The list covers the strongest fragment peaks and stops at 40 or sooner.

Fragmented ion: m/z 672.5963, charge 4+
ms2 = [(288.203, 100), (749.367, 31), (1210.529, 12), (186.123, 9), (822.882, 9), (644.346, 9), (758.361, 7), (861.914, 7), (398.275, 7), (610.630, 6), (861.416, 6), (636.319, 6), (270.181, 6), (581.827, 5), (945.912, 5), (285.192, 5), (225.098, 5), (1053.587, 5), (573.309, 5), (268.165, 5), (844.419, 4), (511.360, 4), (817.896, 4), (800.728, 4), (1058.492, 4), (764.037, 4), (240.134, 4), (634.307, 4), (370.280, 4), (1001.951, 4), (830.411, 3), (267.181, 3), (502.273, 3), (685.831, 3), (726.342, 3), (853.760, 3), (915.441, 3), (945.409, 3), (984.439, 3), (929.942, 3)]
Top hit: KGVLLGNFHSHPESPSRPSQEDIR (confidence 0.99)
Mods: none | Theoretical neutral mass: 2686.3576 Da | Intensity explained: 74% | Cleavages seen: 13 of 23 | Neutral mass: 2686.356 Da | Order not fixed by the main ion series: G6-F8, S14-R17, P18-D22, I23-R24
Fragment ions: 288.203 -> y2; 844.419 -> y7; 636.319 -> y11++; 749.367 -> y13++; 817.896 -> y14++; 861.416 -> y15++; 929.942 -> y16++; 726.342 -> y19+++; 764.037 -> y20+++; 853.760 -> y23+++; 186.123 -> b2; 285.192 -> b3; 398.275 -> b4; 511.360 -> b5; 1053.587 -> b10; 644.346 -> b12++; 800.728 -> b22+++; 267.181 -> b3-H2O; 268.165 -> b3-NH3; 370.280 -> a4; 225.098 -> int HS; 270.181 -> int GVL; 861.914 -> y15++ isotope

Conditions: The sample was prepared from Roseburia intestinalis L1-82. Experimental condition: strain: L1-82; genome: PRJNA30005; medium: YCFA with 0.5% glucose; time: mid-exponential phase. Digestion protease: trypsin. Spectra were acquired by HCD fragmentation; the instrument was Q Exactive.